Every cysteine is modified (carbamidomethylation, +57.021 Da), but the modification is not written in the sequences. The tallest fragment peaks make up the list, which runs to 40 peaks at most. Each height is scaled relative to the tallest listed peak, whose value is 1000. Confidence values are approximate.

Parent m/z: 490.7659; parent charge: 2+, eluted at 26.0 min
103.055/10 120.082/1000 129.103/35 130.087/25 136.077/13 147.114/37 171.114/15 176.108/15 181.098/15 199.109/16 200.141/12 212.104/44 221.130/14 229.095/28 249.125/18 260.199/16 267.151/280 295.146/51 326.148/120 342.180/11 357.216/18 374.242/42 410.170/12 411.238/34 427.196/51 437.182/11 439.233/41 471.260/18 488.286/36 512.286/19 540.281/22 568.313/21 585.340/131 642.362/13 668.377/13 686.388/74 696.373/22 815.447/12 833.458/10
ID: FFTPNNIK (99%)
Modifications: none | Chemical formula: C47H69N11O12 | Monoisotopic mass: 979.5127 Da | Precursor error: +4.6 ppm | Explained intensity: 92% | Backbone bonds with an ion: 7 of 7
Peak identities: 120.082 = Imm-F | 129.103 = y1-H2O | 130.087 = y1-NH3 | 147.114 = y1 | 171.114 = int TP-CO | 181.098 = int TP-H2O | 199.109 = int TP | 212.104 = int PN | 221.130 = int FT-CO | 229.095 = int NN | 249.125 = int FT | 260.199 = y2 | 267.151 = a2 | 295.146 = b2 | 326.148 = int PNN | 342.180 = int NNI | 357.216 = y3-NH3 | 374.242 = y3 | 427.196 = int TPNN | 439.233 = int PNNI | 471.260 = y4-NH3 | 488.286 = y4 | 568.313 = y5-NH3 | 585.340 = y5 | 668.377 = y6-H2O | 686.388 = y6 | 815.447 = y7-H2O | 833.458 = y7

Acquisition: Source species: Homo sapiens. Conditions of this sample: clinical group: histologically normal; time: adult; material: B cells; extract: basic reversed-phase peptide fractionation; method: basic reversed-phase fractionation, LTQ Orbitrap Velos; fraction: 08. Acquired with HCD fragmentation.